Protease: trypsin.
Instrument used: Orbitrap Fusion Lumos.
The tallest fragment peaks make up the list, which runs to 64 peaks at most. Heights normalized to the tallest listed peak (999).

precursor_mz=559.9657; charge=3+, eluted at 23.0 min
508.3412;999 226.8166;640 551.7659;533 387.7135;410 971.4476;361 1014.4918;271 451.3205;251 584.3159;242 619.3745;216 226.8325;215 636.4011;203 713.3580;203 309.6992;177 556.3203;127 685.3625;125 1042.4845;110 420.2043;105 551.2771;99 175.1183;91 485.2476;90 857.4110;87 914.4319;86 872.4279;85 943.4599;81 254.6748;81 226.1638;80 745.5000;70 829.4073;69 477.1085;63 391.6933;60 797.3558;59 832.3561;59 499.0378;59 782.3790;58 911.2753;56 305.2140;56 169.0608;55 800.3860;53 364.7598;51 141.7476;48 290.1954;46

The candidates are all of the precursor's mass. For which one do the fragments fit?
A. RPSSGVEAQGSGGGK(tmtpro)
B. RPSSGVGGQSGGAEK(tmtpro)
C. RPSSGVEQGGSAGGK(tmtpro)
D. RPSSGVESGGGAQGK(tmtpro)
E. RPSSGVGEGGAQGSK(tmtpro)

D, namely RPSSGVESGGGAQGK(tmtpro). Series b and y, matched ions: 7 for A, 4 for B, 9 for C, 13 for D and 4 for E.

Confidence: near certain
Peaks accounted for:
y(1)++: 226.1638
y(2)++: 254.6748
intact tag: 305.2140
b(8)-H2O++: 391.6933
b(9)-H2O++: 420.2043
y(1): 451.3205
b(5): 485.2476
y(2): 508.3412
a(6): 556.3203
b(6): 584.3159
y(3)-NH3: 619.3745
y(3): 636.4011
a(7): 685.3625
b(7): 713.3580
b(8)-H2O: 782.3790
b(8): 800.3860
b(9): 857.4110
b(10): 914.4319
a(11): 943.4599
b(11): 971.4476
a(12): 1014.4918
b(12): 1042.4845